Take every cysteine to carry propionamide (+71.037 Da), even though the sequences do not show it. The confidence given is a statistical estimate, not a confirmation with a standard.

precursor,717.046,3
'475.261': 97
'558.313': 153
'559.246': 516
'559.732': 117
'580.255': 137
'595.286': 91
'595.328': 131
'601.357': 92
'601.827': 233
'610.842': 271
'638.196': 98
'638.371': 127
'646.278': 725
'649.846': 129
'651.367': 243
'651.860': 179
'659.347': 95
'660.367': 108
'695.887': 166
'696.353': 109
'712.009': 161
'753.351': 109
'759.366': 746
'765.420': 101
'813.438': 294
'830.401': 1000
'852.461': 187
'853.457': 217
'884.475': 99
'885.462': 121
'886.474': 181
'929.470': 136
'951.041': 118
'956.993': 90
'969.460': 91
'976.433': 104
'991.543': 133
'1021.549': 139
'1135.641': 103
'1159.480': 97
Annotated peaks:
- 559.246: y5
- 646.278: y6 +S
- 759.366: y7 +L
- 830.401: y8 +A
- 929.470: y9 +V
- 765.420: b8
- 852.461: b9 +S
- 475.261: b10++ +P
- 610.842: b13++ +ALS
- 660.367: b14++ +V
- 695.887: b15++ +A
- 884.475: y18-NH3++
- 558.313: b12-H2O++
- 601.827: b13-H2O++
- 651.367: b14-H2O++
Assignment: GHLGSLSLSPALSVALSPDGDR (confidence 90%)
Formula: C92H153N27O32; Monoisotopic mass: 2148.1175 Da; Explained intensity: 59%; Backbone bonds with an ion: 8 of 21; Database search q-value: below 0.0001; Protein: Telomerase protein component 1 (TEP1, Q99973); Protein positions: 1920-1941; Protein's organism: Homo sapiens; Neutral mass: 2148.116 Da; Order not fixed by the main ion series: G1-L8, A11-S13, P18-R22

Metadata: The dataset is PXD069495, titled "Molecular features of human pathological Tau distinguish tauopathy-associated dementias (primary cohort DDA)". Sample origin: Homo sapiens. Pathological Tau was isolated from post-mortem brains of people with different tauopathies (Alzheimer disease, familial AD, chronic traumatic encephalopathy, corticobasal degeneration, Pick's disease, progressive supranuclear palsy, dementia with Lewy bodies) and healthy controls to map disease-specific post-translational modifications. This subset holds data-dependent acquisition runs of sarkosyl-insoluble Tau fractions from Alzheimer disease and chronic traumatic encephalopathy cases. Experimental condition: material: cerebral cortex; clinical group: chronic traumatic encephalopathy; extract: sarkosyl-insoluble fraction. Proteolysis was carried out with trypsin. The instrument in this experiment was timsTOF Pro.